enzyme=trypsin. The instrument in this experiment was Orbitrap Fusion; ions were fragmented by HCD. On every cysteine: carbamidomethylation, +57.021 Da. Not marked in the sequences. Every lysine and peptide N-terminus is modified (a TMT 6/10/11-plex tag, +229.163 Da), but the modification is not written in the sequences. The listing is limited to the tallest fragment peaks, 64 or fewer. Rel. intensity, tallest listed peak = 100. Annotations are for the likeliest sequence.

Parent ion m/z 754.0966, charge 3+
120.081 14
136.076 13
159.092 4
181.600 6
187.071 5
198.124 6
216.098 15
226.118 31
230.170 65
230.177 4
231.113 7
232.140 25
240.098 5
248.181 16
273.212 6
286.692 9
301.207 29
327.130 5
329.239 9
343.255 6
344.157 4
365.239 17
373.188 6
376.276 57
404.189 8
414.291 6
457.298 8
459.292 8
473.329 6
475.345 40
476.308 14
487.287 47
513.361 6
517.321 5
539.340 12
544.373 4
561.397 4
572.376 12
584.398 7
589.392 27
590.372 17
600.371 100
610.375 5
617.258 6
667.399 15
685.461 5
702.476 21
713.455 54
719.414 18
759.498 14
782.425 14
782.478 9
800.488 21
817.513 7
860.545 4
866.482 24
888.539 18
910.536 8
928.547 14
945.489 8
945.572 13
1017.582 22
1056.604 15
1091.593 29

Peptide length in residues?
Number of residues: 15.

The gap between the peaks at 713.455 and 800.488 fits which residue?
Taking the difference yields 87.033, in agreement with serine (S), residue mass 87.032.

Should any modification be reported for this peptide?
No.

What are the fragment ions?
600.371 (b3), 230.170 (intact tag), 376.276 (y1), 713.455 (b4), 487.287 (b2), 475.345 (y2), 226.118 (int(PQ)), 1091.593 (y7), 301.207 (b1), 866.482 (y5), 800.488 (b5), 719.414 (y4), 590.372 (y3), 1056.604 (b7), 216.098 (int(SQ)), 120.081 (imm F), 928.547 (b6), 572.376 (a3), 782.478 (b5-H2O), 910.536 (b6-H2O), 459.292 (a2), 373.188 (int(PQF)), 198.124 (int(PQ-CO)), 273.212 (a1), 617.258 (int(PQFED)), 685.461 (a4), 159.092 (imm W), 344.157 (int(SQQ))

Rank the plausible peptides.
1. AWLISQQIPQFEDVK - very strong, 99%

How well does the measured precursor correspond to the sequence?
The theoretical m/z is 754.0962, which gives an error of +0.5 ppm.

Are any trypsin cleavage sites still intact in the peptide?
Missed sites: 0.

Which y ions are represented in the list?
y1, y2, y3, y4, y5 and y7.